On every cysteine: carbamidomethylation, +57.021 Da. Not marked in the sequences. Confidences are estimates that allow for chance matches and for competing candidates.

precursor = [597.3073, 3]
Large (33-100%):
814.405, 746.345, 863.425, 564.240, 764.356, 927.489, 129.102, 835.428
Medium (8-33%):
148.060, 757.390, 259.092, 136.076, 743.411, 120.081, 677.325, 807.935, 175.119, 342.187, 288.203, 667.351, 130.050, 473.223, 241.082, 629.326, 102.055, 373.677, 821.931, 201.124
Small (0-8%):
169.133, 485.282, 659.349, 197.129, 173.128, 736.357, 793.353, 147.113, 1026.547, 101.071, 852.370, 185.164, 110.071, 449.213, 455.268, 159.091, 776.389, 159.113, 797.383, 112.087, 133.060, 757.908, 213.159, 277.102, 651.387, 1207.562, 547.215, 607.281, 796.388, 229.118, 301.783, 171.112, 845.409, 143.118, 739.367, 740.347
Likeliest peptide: RYEDISVLGQRPVEE
Certainty: 99%
Calculated monoisotopic mass: 1788.9006 Da; Mass error: -0.3 ppm; Explained intensity: 75%; Backbone bonds with an ion: 11 of 14; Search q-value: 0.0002; Source protein: Cytochrome b-c1 complex subunit 9, mitochondrial (QCR9, Q9LXJ2); Location: 58-72; Measured neutral mass: 1788.900 Da; Stretches of unproven order: R1-E3, P12-V13
Fragment ions: y7 814.41, b6-H2O 746.35, b7 863.43, b4 564.24, b6 764.36, y8 927.49, a7 835.43, y1 148.06, y6 757.39, y2-H2O 259.09, imm(Y) 136.08, b5 677.33, GQR internal 342.19, y1-H2O 130.05, y4 473.22, y5 629.33, imm(E) 102.06, b6-H2O++ 373.68, b14++ 821.93, IS internal 201.12, PV-CO internal 169.13, b11++ 659.35, PV internal 197.13, IS-CO internal 173.13, a6 736.36, imm(Q) 101.07, VL-CO internal 185.16, b3 449.21, y7-NH3 797.38, imm(R-NH3) 112.09, VL internal 213.16, y2 277.10, b4-NH3 547.22, y7-H2O 796.39, DI internal 229.12, LG internal 171.11, b7-H2O 845.41, LG-CO internal 143.12, y6-H2O 739.37

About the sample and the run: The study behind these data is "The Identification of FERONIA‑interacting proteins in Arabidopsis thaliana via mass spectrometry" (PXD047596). Sample: Arabidopsis thaliana. Protease for the digest: trypsin. MS/MS on Q Exactive HF-X, fragmentation by HCD.